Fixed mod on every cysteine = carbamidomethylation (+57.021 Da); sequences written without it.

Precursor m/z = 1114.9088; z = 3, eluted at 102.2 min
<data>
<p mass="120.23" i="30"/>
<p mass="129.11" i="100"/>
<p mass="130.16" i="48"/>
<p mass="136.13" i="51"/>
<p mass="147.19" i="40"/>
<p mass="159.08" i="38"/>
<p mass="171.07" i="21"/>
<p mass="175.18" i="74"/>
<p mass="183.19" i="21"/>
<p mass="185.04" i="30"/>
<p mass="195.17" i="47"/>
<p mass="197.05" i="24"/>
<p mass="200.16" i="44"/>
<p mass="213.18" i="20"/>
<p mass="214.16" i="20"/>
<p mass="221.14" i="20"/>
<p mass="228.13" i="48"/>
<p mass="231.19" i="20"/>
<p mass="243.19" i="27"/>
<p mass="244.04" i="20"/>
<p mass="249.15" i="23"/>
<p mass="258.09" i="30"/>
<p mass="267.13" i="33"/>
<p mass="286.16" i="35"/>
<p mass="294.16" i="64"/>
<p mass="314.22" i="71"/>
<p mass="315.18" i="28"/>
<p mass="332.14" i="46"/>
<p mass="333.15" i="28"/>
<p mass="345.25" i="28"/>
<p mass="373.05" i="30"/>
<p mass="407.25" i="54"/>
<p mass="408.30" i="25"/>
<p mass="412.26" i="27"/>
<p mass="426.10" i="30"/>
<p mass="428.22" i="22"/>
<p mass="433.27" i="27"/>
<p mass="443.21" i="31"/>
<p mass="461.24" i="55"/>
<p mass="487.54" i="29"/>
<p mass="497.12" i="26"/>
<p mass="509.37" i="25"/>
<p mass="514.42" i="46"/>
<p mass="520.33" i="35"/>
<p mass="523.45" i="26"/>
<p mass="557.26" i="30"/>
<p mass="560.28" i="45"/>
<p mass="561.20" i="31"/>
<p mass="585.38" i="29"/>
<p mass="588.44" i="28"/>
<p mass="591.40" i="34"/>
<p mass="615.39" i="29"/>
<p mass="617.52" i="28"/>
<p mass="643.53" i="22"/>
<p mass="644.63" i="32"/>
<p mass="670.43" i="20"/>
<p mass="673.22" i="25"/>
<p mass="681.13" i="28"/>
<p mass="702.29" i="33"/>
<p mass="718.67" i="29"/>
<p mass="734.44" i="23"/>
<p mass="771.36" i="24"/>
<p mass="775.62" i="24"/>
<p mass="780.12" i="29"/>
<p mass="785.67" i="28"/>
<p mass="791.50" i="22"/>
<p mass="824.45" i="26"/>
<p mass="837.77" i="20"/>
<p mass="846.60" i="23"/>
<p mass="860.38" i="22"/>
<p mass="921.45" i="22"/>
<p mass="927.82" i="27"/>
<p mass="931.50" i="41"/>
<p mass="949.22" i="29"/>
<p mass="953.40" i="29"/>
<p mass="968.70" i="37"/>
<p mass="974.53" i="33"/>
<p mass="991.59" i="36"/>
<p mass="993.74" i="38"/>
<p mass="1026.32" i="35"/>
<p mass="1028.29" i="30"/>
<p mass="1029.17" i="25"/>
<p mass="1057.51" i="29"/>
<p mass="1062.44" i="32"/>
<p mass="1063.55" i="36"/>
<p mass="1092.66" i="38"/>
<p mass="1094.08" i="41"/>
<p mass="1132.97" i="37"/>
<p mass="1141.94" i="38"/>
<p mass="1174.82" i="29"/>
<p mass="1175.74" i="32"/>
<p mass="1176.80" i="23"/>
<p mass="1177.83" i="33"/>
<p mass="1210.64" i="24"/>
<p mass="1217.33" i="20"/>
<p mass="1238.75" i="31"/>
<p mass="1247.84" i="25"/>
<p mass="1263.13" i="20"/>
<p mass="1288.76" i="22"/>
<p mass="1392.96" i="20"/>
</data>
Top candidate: GHHEVGTAGQAEINYKFNTLLAAADDVLLFK
Confidence: very high, 99%
Modifications: none | Elemental formula: C151H232N40O46 | Calculated monoisotopic mass: 3341.7044 Da | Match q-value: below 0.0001 | Precursor neutral mass: 3341.705 Da | Order not shown by the fragments: G1-H2, G6-Q10, E12-T19, L21-A22, D26-V27
Peak annotations: 129.11 is y1-18, 294.16 is y2, 461.24 is b4, 407.25 is y3, 136.13 is Y immonium, 195.17 is b2, 332.14 is b3, 560.28 is b5, 147.19 is y1, 991.59 is y9, 520.33 is y4, 974.53 is b10, 1175.74 is y11, 443.21 is b4-18, 1028.29 is b19^2+, 120.23 is F immonium, 433.27 is a4, 523.45 is b11^2+, 1247.84 is b24^2+, 771.36 is b8-18, 734.44 is y6, 1288.76 is y12, 231.19 is b4^2+

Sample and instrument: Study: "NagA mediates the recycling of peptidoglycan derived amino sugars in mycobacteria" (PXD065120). Origin (species): Mycolicibacterium smegmatis. The sample: material: whole cells; medium: Middlebrook 7H9; time: mid-exponential phase (OD600 0.8); genotype: wild type. The proteins were cleaved with trypsin. Data were collected on Orbitrap Fusion. Expect fragment mass errors of up to 0.5 m/z.